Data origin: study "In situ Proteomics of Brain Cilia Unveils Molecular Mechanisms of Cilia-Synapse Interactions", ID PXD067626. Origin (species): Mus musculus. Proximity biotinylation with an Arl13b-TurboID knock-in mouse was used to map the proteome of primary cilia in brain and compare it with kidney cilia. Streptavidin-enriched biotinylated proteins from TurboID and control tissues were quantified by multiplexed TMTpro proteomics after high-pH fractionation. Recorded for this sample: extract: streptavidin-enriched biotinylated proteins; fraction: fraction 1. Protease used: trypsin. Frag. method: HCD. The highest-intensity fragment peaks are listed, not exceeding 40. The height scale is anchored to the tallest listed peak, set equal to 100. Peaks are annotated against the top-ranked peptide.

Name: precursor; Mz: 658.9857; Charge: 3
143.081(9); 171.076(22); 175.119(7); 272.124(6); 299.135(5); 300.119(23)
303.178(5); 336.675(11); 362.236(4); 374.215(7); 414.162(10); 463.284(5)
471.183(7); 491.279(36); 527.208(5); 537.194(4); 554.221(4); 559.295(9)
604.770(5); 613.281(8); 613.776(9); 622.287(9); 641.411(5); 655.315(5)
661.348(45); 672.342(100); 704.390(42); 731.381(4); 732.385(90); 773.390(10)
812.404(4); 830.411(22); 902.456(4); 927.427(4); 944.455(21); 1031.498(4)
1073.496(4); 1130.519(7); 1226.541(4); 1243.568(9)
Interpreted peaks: [(175.119, "y1"), (303.178, "y3"), (374.215, "y4"), (559.295, "y6"), (672.342, "y7"), (336.675, "y7++"), (773.390, "y8"), (830.411, "y9"), (944.455, "y10"), (1073.496, "y11"), (1130.519, "y12"), (1243.568, "y13"), (622.287, "y13++"), (362.236, "b1"), (491.279, "b2"), (661.348, "b4"), (732.385, "b5"), (902.456, "b7"), (1031.498, "b8"), (655.315, "y7-NH3"), (812.404, "y9-H2O"), (927.427, "y10-NH3"), (1226.541, "y13-NH3"), (613.281, "y13-H2O++"), (613.776, "y13-NH3++"), (463.284, "a2"), (704.390, "a5"), (143.081, "int(P(+15.99)G-CO)"), (171.076, "int(P(+15.99)G)"), (272.124, "int(GTP(+15.99))"), (299.135, "int(P(+15.99)GQ)"), (300.119, "int(EP(+15.99)G)"), (414.162, "int(P(+15.99)GEN)"), (471.183, "int(P(+15.99)GENG)")]
Likeliest peptide: (+304.21)-GEP(+15.99)GAP(+15.99)GENGTP(+15.99)GQAGAR
Estimated confidence: 75%
Neutral mass: 1973.935 Da